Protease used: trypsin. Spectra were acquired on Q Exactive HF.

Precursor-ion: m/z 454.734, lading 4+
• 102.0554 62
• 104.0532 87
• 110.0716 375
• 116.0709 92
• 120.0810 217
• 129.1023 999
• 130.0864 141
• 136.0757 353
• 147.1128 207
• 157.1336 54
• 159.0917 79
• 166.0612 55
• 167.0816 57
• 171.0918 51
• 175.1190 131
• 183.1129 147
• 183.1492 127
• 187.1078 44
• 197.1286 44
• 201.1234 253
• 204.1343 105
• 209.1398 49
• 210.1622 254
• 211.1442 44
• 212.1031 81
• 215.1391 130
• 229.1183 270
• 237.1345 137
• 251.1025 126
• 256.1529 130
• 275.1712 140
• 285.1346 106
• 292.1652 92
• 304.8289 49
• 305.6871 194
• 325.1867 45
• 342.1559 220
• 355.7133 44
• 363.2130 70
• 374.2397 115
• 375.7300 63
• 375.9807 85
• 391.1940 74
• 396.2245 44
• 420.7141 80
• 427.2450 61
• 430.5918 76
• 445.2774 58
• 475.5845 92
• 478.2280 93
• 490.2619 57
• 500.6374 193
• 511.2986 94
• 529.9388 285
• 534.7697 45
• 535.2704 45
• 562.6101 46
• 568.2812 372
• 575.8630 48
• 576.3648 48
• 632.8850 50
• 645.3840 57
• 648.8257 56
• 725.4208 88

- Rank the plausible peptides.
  {"LDYKVEIDDDVHVAGK": 0.99}

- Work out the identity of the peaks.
  immonium E = 102.06 | immonium H = 110.07 | y1-H2O = 129.10 | y1-NH3 = 130.09 | immonium Y = 136.08 | y1 = 147.11 | y2-NH3 = 187.11 | a2 = 201.12 | y2 = 204.13 | internal VH-CO = 209.14 | b2 = 229.12 | internal VH = 237.13 | y5(2+) = 256.15 | y3 = 275.17 | internal YK = 292.17 | y6(2+) = 305.69 | y4 = 374.24 | y8(2+) = 420.71 | y13(3+) = 475.58 | y9(2+) = 478.23 | y5 = 511.30 | y14(3+) = 529.94 | y10(2+) = 534.77 | y10(2+)+i = 535.27 | y15(3+) = 568.28 | y12(2+) = 648.83

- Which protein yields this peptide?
  Uncharacterized protein YpmS (ypmS, P54179), residues 70 to 85.

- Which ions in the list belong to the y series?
  y1, y2, y3, y4, y5, y6, y8, y9, y10, y12, y13, y14 and y15.

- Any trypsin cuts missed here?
  n = 1; after K4.

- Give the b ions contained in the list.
  b2.